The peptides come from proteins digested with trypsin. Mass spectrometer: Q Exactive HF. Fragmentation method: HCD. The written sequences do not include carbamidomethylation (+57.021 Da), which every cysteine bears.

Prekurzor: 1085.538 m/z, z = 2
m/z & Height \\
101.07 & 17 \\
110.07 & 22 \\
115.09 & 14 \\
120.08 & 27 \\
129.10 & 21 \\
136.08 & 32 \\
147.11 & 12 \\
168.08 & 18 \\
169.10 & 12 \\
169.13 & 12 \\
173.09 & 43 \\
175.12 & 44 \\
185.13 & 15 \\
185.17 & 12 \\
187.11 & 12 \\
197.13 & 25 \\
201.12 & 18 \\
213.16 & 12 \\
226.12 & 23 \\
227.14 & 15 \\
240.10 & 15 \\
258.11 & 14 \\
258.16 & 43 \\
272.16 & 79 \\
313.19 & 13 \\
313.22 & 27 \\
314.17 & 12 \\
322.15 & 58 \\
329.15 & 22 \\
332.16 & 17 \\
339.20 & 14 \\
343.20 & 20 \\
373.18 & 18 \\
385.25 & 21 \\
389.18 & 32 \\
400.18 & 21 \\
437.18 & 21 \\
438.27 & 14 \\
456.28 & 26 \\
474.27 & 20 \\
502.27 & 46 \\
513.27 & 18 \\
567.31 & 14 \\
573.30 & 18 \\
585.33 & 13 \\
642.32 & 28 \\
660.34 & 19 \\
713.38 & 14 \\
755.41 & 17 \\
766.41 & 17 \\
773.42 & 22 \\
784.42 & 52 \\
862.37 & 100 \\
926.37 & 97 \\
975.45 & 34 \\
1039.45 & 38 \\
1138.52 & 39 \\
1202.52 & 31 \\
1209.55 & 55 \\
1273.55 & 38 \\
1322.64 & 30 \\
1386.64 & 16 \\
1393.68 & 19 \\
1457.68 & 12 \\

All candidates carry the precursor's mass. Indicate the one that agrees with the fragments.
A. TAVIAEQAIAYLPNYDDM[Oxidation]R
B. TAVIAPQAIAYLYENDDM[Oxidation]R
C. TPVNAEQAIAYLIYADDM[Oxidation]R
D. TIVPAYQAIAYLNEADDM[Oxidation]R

A

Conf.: 0.99
Peaks accounted for: immonium Q 101.07; immonium Y 136.08; b2+ 173.09; y1+ 175.12; y2-CH4SO+ 258.16; b3+ 272.16; internal QAI 313.19; internal IAE 314.17; y2+ 322.15; internal AEQ 329.15; y3-CH4SO+ 373.18; b4+ 385.25; internal AEQA 400.18; y3+ 437.18; b5-H2O+ 438.27; b5+ 456.28; b6-H2O+ 567.31; b6+ 585.33; b7+ 713.38; b8-H2O+ 766.41; b8+ 784.42; y7-CH4SO+ 862.37; y7+ 926.37; y8-CH4SO+ 975.45; y8+ 1039.45; y9-CH4SO+ 1138.52; y9+ 1202.52; y10-CH4SO+ 1209.55; y10+ 1273.55; y11-CH4SO+ 1322.64; y11+ 1386.64; y12-CH4SO+ 1393.68; y12+ 1457.68